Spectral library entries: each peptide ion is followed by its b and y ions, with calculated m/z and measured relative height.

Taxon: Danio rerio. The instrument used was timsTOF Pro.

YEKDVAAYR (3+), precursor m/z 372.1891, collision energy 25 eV
```
293.113 ... 0.81 (b2)
338.182 ... 0.41 (y2)
409.219 ... 1.00 (y3)
480.257 ... 0.70 (y4)
536.235 ... 0.83 (b4)
579.325 ... 0.17 (y5)
635.304 ... 0.24 (b5)
694.352 ... 0.94 (y6)
```

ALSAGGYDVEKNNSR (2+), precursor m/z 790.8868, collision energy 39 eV
```
185.128 ... 0.09 (b2)
262.151 ... 0.13 (y2)
272.160 ... 0.38 (b3)
343.198 ... 0.09 (b4)
376.194 ... 0.18 (y3)
400.219 ... 0.13 (b5)
457.241 ... 0.10 (b6)
490.237 ... 0.50 (y4)
618.332 ... 0.74 (y5)
620.304 ... 0.45 (b7)
735.331 ... 0.12 (b8)
747.374 ... 0.63 (y6)
834.399 ... 0.06 (b9)
846.443 ... 0.61 (y7)
961.470 ... 1.00 (y8)
963.442 ... 0.08 (b10)
1091.537 ... 0.01 (b11)
1124.533 ... 0.23 (y9)
1181.555 ... 0.28 (y10)
1205.580 ... 0.05 (b12)
1238.576 ... 0.62 (y11)
1309.613 ... 0.06 (y12)
1319.623 ... 0.02 (b13)
1396.645 ... 0.24 (y13)
1406.655 ... 0.04 (b14)
1509.729 ... 0.03 (y14)
```

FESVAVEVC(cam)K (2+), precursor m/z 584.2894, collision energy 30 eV
```
277.118 ... 0.38 (b2)
307.143 ... 0.74 (y2)
364.150 ... 0.37 (b3)
406.212 ... 0.22 (y3)
534.256 ... 0.08 (b5)
535.254 ... 0.36 (y4)
634.323 ... 0.78 (y5)
705.360 ... 1.00 (y6)
804.428 ... 0.35 (y7)
891.460 ... 0.47 (y8)
1020.503 ... 0.22 (y9)
```

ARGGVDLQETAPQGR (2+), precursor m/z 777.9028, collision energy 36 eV
```
228.146 ... 0.69 (b2)
457.252 ... 1.00 (y4)
528.289 ... 0.65 (y5)
556.284 ... 0.81 (b6)
629.337 ... 0.87 (y6)
669.368 ... 0.42 (b7)
797.426 ... 0.15 (b8)
886.438 ... 0.35 (y8)
999.522 ... 0.15 (y9)
1027.517 ... 0.31 (b10)
1098.554 ... 0.29 (b11)
1323.665 ... 0.68 (b13)
```